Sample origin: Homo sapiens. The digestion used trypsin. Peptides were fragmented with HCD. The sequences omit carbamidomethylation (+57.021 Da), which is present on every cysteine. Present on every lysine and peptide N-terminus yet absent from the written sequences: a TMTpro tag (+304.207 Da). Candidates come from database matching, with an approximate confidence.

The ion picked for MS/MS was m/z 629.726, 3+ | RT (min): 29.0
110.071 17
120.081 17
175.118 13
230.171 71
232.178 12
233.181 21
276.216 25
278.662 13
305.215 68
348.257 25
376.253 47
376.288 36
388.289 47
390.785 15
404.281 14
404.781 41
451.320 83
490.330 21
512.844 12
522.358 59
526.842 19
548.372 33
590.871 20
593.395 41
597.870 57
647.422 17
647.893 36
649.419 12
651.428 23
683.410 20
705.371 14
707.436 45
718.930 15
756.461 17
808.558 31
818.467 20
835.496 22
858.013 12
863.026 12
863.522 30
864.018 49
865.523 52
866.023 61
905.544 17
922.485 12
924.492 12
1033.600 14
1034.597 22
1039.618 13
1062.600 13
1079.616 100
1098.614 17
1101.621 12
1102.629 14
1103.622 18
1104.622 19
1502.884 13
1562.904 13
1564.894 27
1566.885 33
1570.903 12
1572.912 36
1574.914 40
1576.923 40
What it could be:
1. AKPFQNAAK, probability 99%
Elemental formula: C68[13C]21H146N16[15N]6O21 | Matched intensity: 41% | Backbone bonds with an ion: 7 of 8 | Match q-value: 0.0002 | From protein: Histone-lysine N-methyltransferase SETD1A (SETD1A, O15047) | Position in protein: 834-842 | Neutral mass: 1886.156 Da | Order not shown by the fragments: P3-F4
Peak assignments:
110.071 17 n/a
120.081 17 imm F
175.118 13 n/a
230.171 71 n/a
232.178 12 n/a
233.181 21 n/a
276.216 25 n/a
278.662 13 n/a
305.215 68 whole tag
348.257 25 a1
376.253 47 b1
376.288 36 n/a
388.289 47 n/a
390.785 15 n/a
404.281 14 n/a
404.781 41 b2(2+)
451.320 83 y1
490.330 21 n/a
512.844 12 n/a
522.358 59 y2
526.842 19 b4(2+)
548.372 33 n/a
590.871 20 b5(2+)
593.395 41 y3
597.870 57 n/a
647.422 17 n/a
647.893 36 b6(2+)
649.419 12 n/a
651.428 23 n/a
683.410 20 b7(2+)
705.371 14 n/a
707.436 45 y4
718.930 15 b8(2+)
756.461 17 y8(2+)
808.558 31 b2
818.467 20 y5-NH3
835.496 22 y5
858.013 12 n/a
863.026 12 n/a
863.522 30 n/a
864.018 49 n/a
865.523 52 n/a
866.023 61 n/a
905.544 17 n/a
922.485 12 n/a
924.492 12 n/a
1033.600 14 n/a
1034.597 22 n/a
1039.618 13 n/a
1062.600 13 y7-NH3
1079.616 100 y7
1098.614 17 n/a
1101.621 12 n/a
1102.629 14 n/a
1103.622 18 n/a
1104.622 19 n/a
1502.884 13 n/a
1562.904 13 n/a
1564.894 27 n/a
1566.885 33 n/a
1570.903 12 n/a
1572.912 36 n/a
1574.914 40 n/a
1576.923 40 n/a